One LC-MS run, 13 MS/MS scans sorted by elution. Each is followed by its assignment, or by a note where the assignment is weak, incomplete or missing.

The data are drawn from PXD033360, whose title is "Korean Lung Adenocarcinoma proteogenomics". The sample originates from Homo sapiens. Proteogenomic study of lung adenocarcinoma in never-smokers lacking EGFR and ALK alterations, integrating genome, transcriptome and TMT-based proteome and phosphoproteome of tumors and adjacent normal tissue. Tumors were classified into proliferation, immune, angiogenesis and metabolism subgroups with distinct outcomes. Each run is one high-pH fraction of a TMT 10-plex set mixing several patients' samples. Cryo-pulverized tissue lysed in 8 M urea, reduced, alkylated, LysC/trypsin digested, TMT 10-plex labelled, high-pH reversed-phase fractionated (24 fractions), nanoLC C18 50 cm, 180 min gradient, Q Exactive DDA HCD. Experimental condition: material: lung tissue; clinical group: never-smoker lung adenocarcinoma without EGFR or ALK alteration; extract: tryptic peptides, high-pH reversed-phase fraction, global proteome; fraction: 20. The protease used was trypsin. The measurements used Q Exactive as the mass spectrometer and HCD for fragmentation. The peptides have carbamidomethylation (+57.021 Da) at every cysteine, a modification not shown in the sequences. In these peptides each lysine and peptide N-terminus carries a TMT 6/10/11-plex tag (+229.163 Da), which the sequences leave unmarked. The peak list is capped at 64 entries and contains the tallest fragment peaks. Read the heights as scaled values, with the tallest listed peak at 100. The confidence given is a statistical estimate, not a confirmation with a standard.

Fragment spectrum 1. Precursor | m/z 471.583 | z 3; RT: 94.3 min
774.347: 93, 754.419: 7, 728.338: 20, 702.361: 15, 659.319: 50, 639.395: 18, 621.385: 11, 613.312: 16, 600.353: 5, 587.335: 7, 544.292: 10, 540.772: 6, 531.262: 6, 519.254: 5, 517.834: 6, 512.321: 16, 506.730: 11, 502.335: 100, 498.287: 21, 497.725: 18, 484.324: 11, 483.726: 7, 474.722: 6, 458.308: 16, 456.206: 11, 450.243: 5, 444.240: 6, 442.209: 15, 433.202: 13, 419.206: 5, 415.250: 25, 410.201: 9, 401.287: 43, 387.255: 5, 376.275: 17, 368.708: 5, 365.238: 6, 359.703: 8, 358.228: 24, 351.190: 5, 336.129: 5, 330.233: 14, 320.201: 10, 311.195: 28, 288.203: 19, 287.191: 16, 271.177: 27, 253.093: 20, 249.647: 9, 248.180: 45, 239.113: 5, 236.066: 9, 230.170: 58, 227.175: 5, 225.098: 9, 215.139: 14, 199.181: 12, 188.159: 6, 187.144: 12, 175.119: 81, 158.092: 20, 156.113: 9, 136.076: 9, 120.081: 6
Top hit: GAGT[Formyl]DDHTLIR
Match confidence: 90%
Modifications: formylation on T4
Molecular formula: C56[13C]4H98N17[15N]O21
Protein: Annexin A5 (ANXA5, P08758)
Ion assignments:
  502.34 y4
  774.35 b6
  175.12 y1
  230.17 cleaved tag
  659.32 b5
  401.29 y3
  311.20 y5-H2O++
  271.18 y2-NH3
  415.25 b3
  358.23 b2
  158.09 y1-NH3
  253.09 int(DH)
  288.20 y2
  497.73 b8-H2O++
  639.40 y5
  287.19 b1
  215.14 int(TL)
  330.23 a2
  187.14 int(TL-CO)
  199.18 int(LI-CO)
  484.32 y4-H2O
  506.73 b8++
  456.21 b7++
  621.39 y5-H2O
  544.29 b4
  320.20 y5++
  225.10 int(DH-CO)
  754.42 y6
  387.26 a3
  239.11 int(HT)
  227.18 int(LI)
  519.25 y9-H2O++
  368.71 y6-H2O++

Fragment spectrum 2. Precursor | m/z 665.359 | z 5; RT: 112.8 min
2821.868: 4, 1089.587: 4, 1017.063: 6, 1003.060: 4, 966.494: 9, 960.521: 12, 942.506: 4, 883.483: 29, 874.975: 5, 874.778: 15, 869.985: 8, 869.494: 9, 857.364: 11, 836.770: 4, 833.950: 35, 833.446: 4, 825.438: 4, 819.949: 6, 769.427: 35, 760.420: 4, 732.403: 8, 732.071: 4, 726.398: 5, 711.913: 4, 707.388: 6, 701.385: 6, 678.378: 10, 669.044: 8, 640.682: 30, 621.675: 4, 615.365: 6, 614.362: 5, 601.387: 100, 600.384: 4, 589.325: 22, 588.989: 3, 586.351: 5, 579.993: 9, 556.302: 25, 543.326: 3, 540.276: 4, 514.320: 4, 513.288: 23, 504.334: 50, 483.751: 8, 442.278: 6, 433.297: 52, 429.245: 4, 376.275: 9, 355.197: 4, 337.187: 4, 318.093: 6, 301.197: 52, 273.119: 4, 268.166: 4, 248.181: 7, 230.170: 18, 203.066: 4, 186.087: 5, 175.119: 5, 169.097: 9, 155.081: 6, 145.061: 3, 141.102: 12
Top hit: RAEHQDKVDEVPGLSGQSDDVPAGK via the M+1 peak
Match confidence: 98%
Modifications: only the fixed ones
Molecular formula: C133[13C]12H236N37[15N]3O48
Protein: Breast carcinoma-amplified sequence 1 (BCAS1, O75363)
Ion assignments:
  601.39 y4
  433.30 y2
  301.20 y4++
  504.33 y3
  769.43 b9++
  833.95 b10++
  640.68 b13+++
  883.48 b11++
  556.30 b10+++
  513.29 b9+++
  589.33 b11+++
  230.17 cleaved tag
  874.78 b20+++
  141.10 int(PA-CO)
  960.52 b13++
  678.38 b14+++
  966.49 b6
  376.28 y1
  169.10 int(PA)
  483.75 b6++
  1017.06 b14++
  707.39 b15+++
  155.08 int(PG)
  318.09 int(SDD)
  874.98 b11-NH3++
  586.35 b3
  186.09 int(GQ)
  726.40 b16+++
  540.28 int(PGLSGQ)
  268.17 int(PGL)
  621.68 b12+++
  711.91 b8++
  203.07 int(SD)
  273.12 int(SGQ)
  825.44 b10-NH3++
  355.20 int(PGLS)
  760.42 b9-H2O++
  145.06 int(SG)

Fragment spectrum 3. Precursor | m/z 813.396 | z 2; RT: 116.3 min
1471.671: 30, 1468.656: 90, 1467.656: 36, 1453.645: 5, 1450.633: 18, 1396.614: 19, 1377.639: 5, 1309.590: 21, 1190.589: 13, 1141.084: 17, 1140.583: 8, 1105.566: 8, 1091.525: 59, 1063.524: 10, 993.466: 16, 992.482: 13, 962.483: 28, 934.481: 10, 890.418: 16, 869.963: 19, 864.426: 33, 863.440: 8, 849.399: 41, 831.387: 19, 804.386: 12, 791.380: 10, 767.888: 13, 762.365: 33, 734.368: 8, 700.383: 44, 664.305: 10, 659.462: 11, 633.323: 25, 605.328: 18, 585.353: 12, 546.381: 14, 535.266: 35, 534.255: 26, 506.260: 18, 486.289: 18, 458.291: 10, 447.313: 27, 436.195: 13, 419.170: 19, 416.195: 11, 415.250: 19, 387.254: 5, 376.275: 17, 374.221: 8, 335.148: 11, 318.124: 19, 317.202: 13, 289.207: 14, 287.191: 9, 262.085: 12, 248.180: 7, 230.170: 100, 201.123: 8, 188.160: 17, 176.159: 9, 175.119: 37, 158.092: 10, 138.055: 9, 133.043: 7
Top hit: SGCVESLEVTCR
Match confidence: 99%
Modifications: only the fixed ones
Molecular formula: C62[13C]4H113N18[15N]O24S2
Protein: Glutamine--tRNA ligase (QARS1, P47897)
Ion assignments:
  230.17 cleaved tag
  1091.53 b8
  849.40 b6
  175.12 y1
  535.27 y4
  864.43 y7
  762.37 b5
  962.48 b7
  534.26 b3
  633.32 b4
  1309.59 y11
  318.12 y2-NH3
  419.17 y3-NH3
  831.39 b6-H2O
  605.33 a4
  506.26 a3
  993.47 y8
  289.21 a1
  1190.59 b9
  436.20 y3
  317.20 b1
  804.39 prec-H2O++
  262.09 int(TC)
  335.15 y2
  664.31 y5
  1063.52 a8
  158.09 y1-NH3
  934.48 a7
  374.22 b2
  201.12 int(SL)
  734.37 a5
  133.04 immonium C(cam)

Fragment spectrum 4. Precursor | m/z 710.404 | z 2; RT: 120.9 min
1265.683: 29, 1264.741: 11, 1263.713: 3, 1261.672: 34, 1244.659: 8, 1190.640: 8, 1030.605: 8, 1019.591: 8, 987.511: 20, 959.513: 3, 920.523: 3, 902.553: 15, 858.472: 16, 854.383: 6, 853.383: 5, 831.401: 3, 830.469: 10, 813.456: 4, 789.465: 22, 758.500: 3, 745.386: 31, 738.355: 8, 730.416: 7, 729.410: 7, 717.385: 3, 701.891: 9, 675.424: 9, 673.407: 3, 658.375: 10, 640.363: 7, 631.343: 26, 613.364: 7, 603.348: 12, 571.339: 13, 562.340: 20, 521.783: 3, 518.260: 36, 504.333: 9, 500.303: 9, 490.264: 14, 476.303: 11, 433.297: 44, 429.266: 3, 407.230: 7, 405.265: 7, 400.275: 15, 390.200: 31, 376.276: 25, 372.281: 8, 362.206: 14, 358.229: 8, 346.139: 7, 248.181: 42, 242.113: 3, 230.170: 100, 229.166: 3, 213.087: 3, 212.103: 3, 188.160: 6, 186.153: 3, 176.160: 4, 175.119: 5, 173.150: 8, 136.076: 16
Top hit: CQINLEGK
Match confidence: 99%
Modifications: only the fixed ones
Molecular formula: C55[13C]8H108N14[15N]2O18S
Protein: PDZ and LIM domain protein 7 (PDLIM7, Q9NR12)
Ion assignments:
  230.17 cleaved tag
  433.30 y2
  518.26 b2
  745.39 b4
  390.20 b1
  631.34 b3
  376.28 y1
  789.47 y5
  987.51 b6
  562.34 y3
  858.47 b5
  902.55 y6
  362.21 a1
  490.26 a2
  603.35 a3
  701.89 prec-NH3++
  675.42 y4
  1030.61 y7
  959.51 a6

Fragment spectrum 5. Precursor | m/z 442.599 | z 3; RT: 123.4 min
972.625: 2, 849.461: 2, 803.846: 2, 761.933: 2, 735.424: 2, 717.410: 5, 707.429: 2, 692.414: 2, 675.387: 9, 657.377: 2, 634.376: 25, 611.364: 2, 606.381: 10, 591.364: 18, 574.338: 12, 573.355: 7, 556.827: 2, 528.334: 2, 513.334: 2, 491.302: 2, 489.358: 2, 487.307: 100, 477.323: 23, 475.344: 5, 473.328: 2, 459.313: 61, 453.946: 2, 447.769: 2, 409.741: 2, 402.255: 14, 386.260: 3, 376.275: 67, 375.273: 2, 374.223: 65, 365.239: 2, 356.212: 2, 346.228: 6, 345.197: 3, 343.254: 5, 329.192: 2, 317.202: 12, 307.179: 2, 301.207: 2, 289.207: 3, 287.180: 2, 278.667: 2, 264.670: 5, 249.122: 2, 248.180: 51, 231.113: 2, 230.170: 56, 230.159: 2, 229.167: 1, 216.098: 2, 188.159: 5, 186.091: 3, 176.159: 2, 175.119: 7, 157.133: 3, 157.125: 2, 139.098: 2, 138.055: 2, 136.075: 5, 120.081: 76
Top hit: SGIFTNTK
Match confidence: 99%
Modifications: only the fixed ones
Molecular formula: C54[13C]8H102N12[15N]2O17
Protein: Fibrinogen alpha chain (FGA, P02671)
Ion assignments:
  487.31 b3
  120.08 immonium F
  376.28 y1
  374.22 b2
  459.31 a3
  230.17 cleaved tag
  634.38 b4
  477.32 y2
  591.36 y3
  574.34 y3-NH3
  317.20 b1
  606.38 a4
  675.39 y4-NH3
  573.36 y3-H2O
  346.23 a2
  717.41 b5-H2O
  289.21 a1
  230.16 y2-H2O++
  707.43 a5
  287.18 y3-H2O++
  356.21 b2-H2O
  849.46 b6
  216.10 int(TN)
  692.41 y4
  249.12 int(FT)
  231.11 int(FT-H2O)
  735.42 b5

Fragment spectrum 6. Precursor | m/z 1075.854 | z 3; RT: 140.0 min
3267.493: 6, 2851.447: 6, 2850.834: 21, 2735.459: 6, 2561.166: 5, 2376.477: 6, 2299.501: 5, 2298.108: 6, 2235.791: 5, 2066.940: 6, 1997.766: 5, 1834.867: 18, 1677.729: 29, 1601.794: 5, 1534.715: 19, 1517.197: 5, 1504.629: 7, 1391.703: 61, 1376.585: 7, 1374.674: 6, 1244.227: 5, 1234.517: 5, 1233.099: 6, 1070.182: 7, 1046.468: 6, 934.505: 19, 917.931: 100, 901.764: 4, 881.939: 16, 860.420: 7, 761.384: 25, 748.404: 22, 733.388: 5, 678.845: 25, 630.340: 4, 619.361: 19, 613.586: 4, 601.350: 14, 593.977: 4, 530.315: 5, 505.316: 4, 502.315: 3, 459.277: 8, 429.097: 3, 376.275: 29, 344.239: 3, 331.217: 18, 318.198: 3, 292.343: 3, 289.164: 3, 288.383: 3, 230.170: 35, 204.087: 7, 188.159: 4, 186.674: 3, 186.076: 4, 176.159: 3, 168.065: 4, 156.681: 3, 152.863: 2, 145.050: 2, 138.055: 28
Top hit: TQAACPNIRN[Deamidated]SFEDPCSLSVENEK
Match confidence: 80%
Not ruled out: TQAACPN[Deamidated]IRNSFEDPCSLSVENEK (confidence 15%)
Same sequence; the site is what is uncertain.
Protein: Mucin-5AC (MUC5AC, P98088)
Ion assignments under the best match:
  917.93 b14++
  1391.70 y10
  230.17 cleaved tag
  376.28 y1
  761.38 b5
  678.85 b10++
  748.40 y4
  934.51 y6
  619.36 y3
  1834.87 b14
  331.22 b1
  601.35 b4
  459.28 b2
  1070.18 prec-NH3+++
  860.42 b13++
  1233.10 y19++
  1374.67 y10-NH3
  1046.47 b16++
  733.39 a5
  530.32 b3
  505.32 y2
  502.32 a3

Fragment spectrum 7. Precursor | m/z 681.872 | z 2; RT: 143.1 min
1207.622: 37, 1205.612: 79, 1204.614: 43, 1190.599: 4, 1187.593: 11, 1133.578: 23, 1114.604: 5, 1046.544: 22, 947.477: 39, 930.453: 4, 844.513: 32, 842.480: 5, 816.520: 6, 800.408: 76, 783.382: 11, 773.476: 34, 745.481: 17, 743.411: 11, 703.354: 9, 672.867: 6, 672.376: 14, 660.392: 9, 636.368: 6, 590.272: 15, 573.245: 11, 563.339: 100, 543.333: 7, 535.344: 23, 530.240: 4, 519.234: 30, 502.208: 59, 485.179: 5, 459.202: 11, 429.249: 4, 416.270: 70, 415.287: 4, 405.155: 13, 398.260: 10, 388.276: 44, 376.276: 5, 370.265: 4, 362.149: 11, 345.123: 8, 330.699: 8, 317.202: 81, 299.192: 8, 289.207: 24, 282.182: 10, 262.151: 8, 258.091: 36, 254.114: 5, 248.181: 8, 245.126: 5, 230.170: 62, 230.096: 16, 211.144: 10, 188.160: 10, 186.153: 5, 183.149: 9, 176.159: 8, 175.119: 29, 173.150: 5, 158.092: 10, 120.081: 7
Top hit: SVFPLAPCSR
Match confidence: 99%
Modifications: only the fixed ones
Molecular formula: C58[13C]4H100N15[15N]O16S
Ion assignments:
  563.34 b3
  317.20 b1
  800.41 y7
  416.27 b2
  230.17 cleaved tag
  502.21 y4-NH3
  388.28 a2
  947.48 y8
  258.09 int(PC)
  773.48 b5
  844.51 b6
  519.23 y4
  175.12 y1
  289.21 a1
  535.34 a3
  1046.54 y9
  745.48 a5
  230.10 int(PC-CO)
  590.27 y5
  405.16 y3-NH3
  573.25 y5-NH3
  783.38 y7-NH3
  282.18 int(PLA)
  158.09 y1-NH3
  398.26 b2-H2O
  211.14 int(PL)
  703.35 y6
  660.39 b4
  183.15 int(PL-CO)
  262.15 y2
  345.12 int(PCS)
  120.08 immonium F
  672.87 prec-H2O++
  816.52 a6
  245.13 y2-NH3
  429.25 int(FPLA)
  930.45 y8-NH3

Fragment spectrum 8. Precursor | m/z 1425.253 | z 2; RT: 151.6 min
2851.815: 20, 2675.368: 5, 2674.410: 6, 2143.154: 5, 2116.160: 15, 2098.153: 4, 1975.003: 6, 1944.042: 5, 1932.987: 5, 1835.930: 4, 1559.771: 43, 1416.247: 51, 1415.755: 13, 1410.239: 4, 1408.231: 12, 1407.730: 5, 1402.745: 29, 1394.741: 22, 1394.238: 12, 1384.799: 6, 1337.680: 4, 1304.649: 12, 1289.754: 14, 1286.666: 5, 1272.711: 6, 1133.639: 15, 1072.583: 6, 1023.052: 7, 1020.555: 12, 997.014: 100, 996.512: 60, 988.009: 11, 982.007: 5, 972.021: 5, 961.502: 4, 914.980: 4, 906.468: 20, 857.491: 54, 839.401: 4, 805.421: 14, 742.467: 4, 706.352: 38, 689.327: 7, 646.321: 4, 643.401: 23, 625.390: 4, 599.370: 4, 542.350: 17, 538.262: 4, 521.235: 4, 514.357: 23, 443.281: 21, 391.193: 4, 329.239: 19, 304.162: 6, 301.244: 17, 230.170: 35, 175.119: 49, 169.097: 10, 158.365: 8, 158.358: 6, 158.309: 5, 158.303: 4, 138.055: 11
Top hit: VNVTVDYIRPASPATETVPAFSER via the M+1 peak
Match confidence: 99%
Modifications: only the fixed ones
Molecular formula: C124[13C]4H203N32[15N]O40
Protein: Staphylococcal nuclease domain-containing protein 1 (SND1, Q7KZF4)
Ion assignments:
  997.01 y18++ 13C
  996.51 y18++
  857.49 b6
  1416.25 prec-NH3++
  175.12 y1
  1559.77 y15
  706.35 y6
  230.17 cleaved tag
  643.40 b4
  514.36 a3
  443.28 b2
  906.47 y8
  329.24 b1
  542.35 b3
  301.24 a1
  1133.64 b8
  805.42 y7
  1415.76 prec-H2O++
  1020.56 b7
  1304.65 y12
  988.01 y18-NH3++
  169.10 int(PA)
  689.33 y6-NH3
  304.16 y2
  1272.71 b9-NH3
  1975.00 y18-NH3
  2674.41 b23
  972.02 b16++
  2143.15 b18
  521.24 y4-NH3
  538.26 y4
  391.19 y3
  625.39 b4-H2O
  742.47 b5
  914.98 y17++

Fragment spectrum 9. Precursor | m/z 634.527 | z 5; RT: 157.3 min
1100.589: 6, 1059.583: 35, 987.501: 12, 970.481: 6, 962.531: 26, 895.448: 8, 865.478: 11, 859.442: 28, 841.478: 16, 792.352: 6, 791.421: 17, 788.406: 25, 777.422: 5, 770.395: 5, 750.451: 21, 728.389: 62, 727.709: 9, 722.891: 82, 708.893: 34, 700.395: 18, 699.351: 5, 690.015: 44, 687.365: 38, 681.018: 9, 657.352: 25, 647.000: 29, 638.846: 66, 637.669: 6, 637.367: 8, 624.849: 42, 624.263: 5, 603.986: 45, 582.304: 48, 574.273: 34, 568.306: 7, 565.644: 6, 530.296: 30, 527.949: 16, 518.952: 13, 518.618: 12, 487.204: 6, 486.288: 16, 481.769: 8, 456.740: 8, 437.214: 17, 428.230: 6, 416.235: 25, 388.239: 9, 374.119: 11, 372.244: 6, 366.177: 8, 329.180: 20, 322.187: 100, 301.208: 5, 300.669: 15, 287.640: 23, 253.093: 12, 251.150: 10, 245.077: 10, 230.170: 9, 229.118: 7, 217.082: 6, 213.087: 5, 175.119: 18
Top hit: GEPGERGPPGLPAHLDEELQATLHDFR via the M+1 peak
Match confidence: 99%
Modifications: only the fixed ones
Molecular formula: C136[13C]4H216N39[15N]O44
Protein: Pulmonary surfactant-associated protein A1 (SFTPA1, Q8IWL2)
Ion assignments:
  322.19 y2
  722.89 b13++
  638.85 b11++
  582.30 b10++
  603.99 b16+++
  690.02 b18+++
  574.27 y4
  647.00 b17+++
  859.44 y7
  416.24 b2
  788.41 y6
  287.64 y4++
  175.12 y1
  437.21 y3
  791.42 b14++
  527.95 b14+++
  253.09 int(HD)
  987.50 y8
  374.12 int(DEE)
  245.08 int(DE)
  251.15 int(HL)
  388.24 a2
  230.17 cleaved tag
  727.71 b19+++
  895.45 b7-NH3
  366.18 int(HLD)
  456.74 b7++
  229.12 int(LD)
  487.20 int(LDEE)
  970.48 y8-NH3
  565.64 b15+++
  428.23 b6++
  217.08 int(DE-CO)
  1100.59 y9
  770.40 b20+++
  699.35 b5

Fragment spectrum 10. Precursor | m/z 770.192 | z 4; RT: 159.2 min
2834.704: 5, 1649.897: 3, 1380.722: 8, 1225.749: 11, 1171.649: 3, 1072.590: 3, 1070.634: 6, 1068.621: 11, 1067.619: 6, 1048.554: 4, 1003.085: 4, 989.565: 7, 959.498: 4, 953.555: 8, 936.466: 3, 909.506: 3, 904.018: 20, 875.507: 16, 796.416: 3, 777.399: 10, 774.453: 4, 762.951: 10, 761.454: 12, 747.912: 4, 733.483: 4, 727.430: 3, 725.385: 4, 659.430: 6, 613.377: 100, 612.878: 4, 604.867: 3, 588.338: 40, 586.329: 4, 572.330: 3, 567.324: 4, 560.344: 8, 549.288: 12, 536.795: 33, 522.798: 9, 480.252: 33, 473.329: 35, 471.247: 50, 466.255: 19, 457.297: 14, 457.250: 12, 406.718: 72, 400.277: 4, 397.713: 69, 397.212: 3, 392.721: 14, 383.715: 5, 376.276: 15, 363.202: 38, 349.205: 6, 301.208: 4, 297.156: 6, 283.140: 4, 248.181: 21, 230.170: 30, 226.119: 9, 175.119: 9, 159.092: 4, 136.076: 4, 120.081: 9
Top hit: AVGMHSFLVVGPQALDPVVRDSVPK via the M+1 peak
Match confidence: 99%
Modifications: only the fixed ones
Molecular formula: C134[13C]8H232N34[15N]2O37S
Protein: Haloacid dehalogenase-like hydrolase domain-containing protein 3 (HDHD3, Q9BSH5)
Ion assignments:
  613.38 y9++
  406.72 b6++
  397.71 b6-H2O++
  471.25 b7-H2O++
  588.34 b4
  363.20 b5++
  473.33 y2
  536.80 b8++
  480.25 b7++
  230.17 cleaved tag
  904.02 y15++
  875.51 y14++
  376.28 y1
  457.30 b3
  1225.75 y9
  762.95 y12++
  226.12 int(PQ)
  120.08 immonium F
  560.34 a4
  953.56 y16++
  297.16 int(PQA)
  659.43 y4
  1003.09 y17++
  400.28 b2
  586.33 b9++
  301.21 b1
  567.32 int(PVVRD)
  774.45 y5
  959.50 b7
  283.14 int(GPQ)
  604.87 y9-NH3++
  1072.59 b8
  727.43 y11++
  1171.65 b9

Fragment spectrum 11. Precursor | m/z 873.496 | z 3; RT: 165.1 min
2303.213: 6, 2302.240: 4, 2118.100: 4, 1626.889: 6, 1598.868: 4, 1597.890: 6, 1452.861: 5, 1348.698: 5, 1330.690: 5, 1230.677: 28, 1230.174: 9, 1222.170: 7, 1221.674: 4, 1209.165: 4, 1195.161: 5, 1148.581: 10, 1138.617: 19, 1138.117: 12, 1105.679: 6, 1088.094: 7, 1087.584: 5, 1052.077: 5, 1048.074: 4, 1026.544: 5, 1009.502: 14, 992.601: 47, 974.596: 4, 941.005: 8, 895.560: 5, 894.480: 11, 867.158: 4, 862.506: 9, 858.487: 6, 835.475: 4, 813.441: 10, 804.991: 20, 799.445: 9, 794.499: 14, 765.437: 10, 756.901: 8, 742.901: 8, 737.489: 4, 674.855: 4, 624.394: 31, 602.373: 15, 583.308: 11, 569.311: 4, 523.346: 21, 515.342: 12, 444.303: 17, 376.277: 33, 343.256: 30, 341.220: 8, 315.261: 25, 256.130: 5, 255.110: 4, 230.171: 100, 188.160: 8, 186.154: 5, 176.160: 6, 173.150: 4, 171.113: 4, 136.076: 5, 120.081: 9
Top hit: ITASYEDRVTFLPTGITFK via the M+1 peak
Match confidence: 99%
Modifications: only the fixed ones
Molecular formula: C116[13C]8H195N25[15N]2O34
Protein: Junctional adhesion molecule A (F11R, Q9Y624)
Ion assignments:
  230.17 cleaved tag
  992.60 y7
  376.28 y1
  624.39 y3
  343.26 b1
  315.26 a1
  523.35 y2
  804.99 y12++
  1138.62 y18++ 13C
  444.30 b2
  602.37 b4
  1009.50 b7
  794.50 y5
  1138.12 y18++
  515.34 b3
  894.48 b6
  583.31 b8++
  765.44 b5
  813.44 b12++
  1148.58 b8-NH3
  120.08 immonium F
  862.51 y13++
  941.01 b15++
  756.90 b11++
  1088.09 y17++ 13C
  1105.68 y8
  256.13 int(PTG)
  136.08 immonium Y
  1452.86 y11
  1348.70 b10-NH3
  1052.08 y16++
  1087.58 y17++
  674.86 b10-NH3++
  974.60 y7-H2O
  1048.07 b17++
  171.11 int(GI)
  867.16 prec-H2O+++

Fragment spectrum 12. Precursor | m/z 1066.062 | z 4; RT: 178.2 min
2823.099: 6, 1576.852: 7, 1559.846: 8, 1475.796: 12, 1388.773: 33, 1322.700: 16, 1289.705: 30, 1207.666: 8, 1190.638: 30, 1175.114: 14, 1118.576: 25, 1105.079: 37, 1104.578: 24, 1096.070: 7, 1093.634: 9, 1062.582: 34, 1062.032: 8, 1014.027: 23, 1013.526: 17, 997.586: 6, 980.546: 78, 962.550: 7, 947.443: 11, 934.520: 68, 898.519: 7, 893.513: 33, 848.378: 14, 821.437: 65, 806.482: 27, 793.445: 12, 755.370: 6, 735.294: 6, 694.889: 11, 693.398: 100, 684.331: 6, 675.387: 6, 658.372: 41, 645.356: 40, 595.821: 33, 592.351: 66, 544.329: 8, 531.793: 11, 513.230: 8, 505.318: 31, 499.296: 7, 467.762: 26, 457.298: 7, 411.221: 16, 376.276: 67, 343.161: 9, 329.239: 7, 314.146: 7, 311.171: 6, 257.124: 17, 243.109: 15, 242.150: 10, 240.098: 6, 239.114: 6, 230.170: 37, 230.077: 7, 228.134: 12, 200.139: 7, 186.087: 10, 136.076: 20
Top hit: VGASNYLQQVVSTFSDM[Oxidation]NIILAGGQVDNLSSLTSEK via the M+1 peak
Match confidence: 95%
Modifications: oxidation on M17
Molecular formula: C179[13C]8H305N45[15N]2O63S
Protein: F-box only protein 22 (FBXO22, Q8NEZ5)
Ion assignments:
  693.40 y4
  980.55 y7
  934.52 b7
  376.28 y1
  592.35 y3
  821.44 b6
  658.37 b5
  230.17 cleaved tag
  1062.58 b8
  1388.77 b11
  893.51 y6
  595.82 y9-NH3++
  505.32 y2
  1190.64 b9
  1289.71 b10
  806.48 y5
  136.08 immonium Y
  257.12 int(QQ)
  1322.70 y10
  243.11 int(GGQ)
  228.13 int(QV)
  793.45 a6
  1475.80 b12
  242.15 int(LQ)
  186.09 int(GQ)
  1093.63 y8
  343.16 int(QVD)
  544.33 b4
  1207.67 y9
  200.14 int(QV-CO)
  230.08 int(DN)
  329.24 b1
  457.30 b3
  314.15 int(AGGQ)
  1576.85 b13
  675.39 y4-H2O

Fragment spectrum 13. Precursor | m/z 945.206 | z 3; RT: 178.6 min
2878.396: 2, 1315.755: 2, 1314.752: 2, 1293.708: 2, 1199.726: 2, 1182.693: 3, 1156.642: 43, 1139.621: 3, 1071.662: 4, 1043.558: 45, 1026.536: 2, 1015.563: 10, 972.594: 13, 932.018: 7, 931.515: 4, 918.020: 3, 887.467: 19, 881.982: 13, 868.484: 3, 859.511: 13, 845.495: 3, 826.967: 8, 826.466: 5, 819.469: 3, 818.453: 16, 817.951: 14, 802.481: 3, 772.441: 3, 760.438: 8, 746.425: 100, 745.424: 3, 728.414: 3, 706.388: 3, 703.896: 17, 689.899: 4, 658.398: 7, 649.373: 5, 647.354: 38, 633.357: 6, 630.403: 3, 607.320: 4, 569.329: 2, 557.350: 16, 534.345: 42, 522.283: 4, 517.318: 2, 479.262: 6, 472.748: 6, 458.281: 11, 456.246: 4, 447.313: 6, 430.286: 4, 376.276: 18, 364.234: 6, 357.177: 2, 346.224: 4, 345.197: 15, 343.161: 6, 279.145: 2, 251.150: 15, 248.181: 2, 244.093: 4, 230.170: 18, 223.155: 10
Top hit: DIVTNN[Deamidated]GVIHLIDQVLIPDSAK
Match confidence: 99%
Modifications: deamidation on N6
Molecular formula: C121[13C]8H215N29[15N]2O39
Protein: Periostin (POSTN, Q15063)
Ion assignments:
  746.43 y5
  1043.56 b8
  1156.64 b9
  534.35 y3
  647.35 b10++
  887.47 b6
  376.28 y1
  230.17 cleaved tag
  703.90 b11++
  557.35 b3
  818.45 b13++ 13C
  251.15 int(IH)
  345.20 b1
  817.95 b13++
  881.98 b14++
  859.51 y6
  972.59 y7
  458.28 b2
  223.16 int(IH-CO)
  1015.56 a8
  760.44 b12++
  932.02 b15++ 13C
  658.40 b4
  364.23 int(IHL)
  447.31 y2
  479.26 int(HLID)
  343.16 int(DQV)
  649.37 y4
  430.29 a2
  456.25 int(IDQV)
  1071.66 y8
  931.52 b15++
  244.09 int(DQ)
  772.44 b5
  728.41 y5-H2O
  1182.69 y9-NH3
  630.40 a4
  1139.62 b9-NH3
  1315.76 y10 13C
  1199.73 y9
  517.32 y3-NH3
  1293.71 b10
  1026.54 b8-NH3
  1314.75 y10
  357.18 int(IDQ)